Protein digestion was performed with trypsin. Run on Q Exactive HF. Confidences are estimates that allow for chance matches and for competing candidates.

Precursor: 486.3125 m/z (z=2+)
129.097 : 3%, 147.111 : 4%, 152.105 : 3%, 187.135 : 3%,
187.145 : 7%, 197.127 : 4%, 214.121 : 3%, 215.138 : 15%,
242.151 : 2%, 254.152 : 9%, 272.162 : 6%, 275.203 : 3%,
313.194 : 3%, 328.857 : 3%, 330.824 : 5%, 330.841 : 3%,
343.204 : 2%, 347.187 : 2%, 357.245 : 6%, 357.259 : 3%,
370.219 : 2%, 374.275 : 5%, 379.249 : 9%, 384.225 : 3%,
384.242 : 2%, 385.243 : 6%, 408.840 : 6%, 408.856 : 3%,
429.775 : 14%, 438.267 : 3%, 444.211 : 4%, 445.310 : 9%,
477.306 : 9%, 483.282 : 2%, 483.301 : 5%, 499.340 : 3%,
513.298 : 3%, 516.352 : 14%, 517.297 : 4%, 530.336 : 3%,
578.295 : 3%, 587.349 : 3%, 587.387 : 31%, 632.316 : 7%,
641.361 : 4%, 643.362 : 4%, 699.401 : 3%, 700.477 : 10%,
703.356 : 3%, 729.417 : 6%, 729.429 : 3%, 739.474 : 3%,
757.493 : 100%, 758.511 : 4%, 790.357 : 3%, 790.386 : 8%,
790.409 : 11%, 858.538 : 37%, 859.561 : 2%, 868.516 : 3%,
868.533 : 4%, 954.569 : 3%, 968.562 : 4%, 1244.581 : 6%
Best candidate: LTGLAAAVKK
Match confidence: 0.99
Next best: none
Chemical formula: C44H82N12O12 | Share of listed intensity explained: 65% | Bond coverage: 9 of 9 | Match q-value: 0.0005 | Measured neutral mass: 970.610 Da
Fragment ions:
147.111 → y(1)
187.145 → a(2)
197.127 → b(2)-H2O
215.138 → b(2)
242.151 → int(GLA)
254.152 → b(3)-H2O
272.162 → b(3)
275.203 → y(2)
357.245 → y(3)-NH3
374.275 → y(3)
379.249 → y(8)++
385.243 → b(4)
429.775 → y(9)++
438.267 → b(5)-H2O
445.310 → y(4)
477.306 → precursor-H2O++
516.352 → y(5)
587.387 → y(6)
700.477 → y(7)
757.493 → y(8)
858.538 → y(9)